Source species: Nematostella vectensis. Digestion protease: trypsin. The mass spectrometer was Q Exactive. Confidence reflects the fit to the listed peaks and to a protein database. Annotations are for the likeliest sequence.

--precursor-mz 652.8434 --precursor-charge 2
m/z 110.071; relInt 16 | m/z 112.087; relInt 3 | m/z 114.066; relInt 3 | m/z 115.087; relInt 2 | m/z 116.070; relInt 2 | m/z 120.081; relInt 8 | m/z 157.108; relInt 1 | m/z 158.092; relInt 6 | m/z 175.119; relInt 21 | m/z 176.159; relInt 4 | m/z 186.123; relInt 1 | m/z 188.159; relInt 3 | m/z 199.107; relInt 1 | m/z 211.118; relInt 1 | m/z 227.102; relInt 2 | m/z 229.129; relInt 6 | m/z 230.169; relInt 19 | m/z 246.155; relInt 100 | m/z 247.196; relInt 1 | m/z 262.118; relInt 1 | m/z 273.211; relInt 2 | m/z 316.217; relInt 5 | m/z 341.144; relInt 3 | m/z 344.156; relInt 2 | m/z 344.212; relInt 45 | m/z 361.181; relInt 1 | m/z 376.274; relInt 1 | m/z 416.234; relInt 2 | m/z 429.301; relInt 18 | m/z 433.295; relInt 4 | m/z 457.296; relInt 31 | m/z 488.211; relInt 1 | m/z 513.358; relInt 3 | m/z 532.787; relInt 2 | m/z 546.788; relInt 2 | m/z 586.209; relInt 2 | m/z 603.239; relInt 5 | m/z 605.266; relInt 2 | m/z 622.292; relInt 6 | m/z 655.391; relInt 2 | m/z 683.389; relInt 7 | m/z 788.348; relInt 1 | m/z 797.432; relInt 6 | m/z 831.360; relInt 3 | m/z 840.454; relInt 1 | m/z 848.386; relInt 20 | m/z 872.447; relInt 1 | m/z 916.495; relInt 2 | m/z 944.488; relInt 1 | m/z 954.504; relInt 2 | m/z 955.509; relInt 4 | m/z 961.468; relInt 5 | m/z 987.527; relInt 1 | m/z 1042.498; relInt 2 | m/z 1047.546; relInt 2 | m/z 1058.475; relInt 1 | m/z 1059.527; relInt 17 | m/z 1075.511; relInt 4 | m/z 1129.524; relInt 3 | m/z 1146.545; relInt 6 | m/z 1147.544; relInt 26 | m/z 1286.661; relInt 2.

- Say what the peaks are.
  - y1, 175.119
- y2, 246.155
- y3, 361.181
- y5, 622.292
- y7, 848.386
- y8, 961.468
- b1, 344.212
- b2, 457.296
- b4, 683.389
- b5, 797.432
- b7, 1059.527
- y1-H2O, 157.108
- y1-NH3, 158.092
- y2-NH3, 229.129
- y3-NH3, 344.156
- y5-NH3, 605.266
- y7-NH3, 831.360
- b7-NH3, 1042.498
- a1, 316.217
- a2, 429.301
- a4, 655.391
- int PE-CO, 199.107
- int PE, 227.102
- int NF, 262.118
- int PEN, 341.144
- int PENF, 488.211
- int PENFD, 603.239
- immonium R-NH3, 112.087
- immonium F, 120.081
- whole tag, 230.169

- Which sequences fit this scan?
  [TMT6plex]-NIPENFDAR
How sure: 0.99

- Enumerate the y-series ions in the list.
  y1, y2, y3, y5, y7 and y8.

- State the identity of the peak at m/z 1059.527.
  Ion b7 is the peak at m/z 1059.527: the first 7 residues (NIPENFD), charge 1+.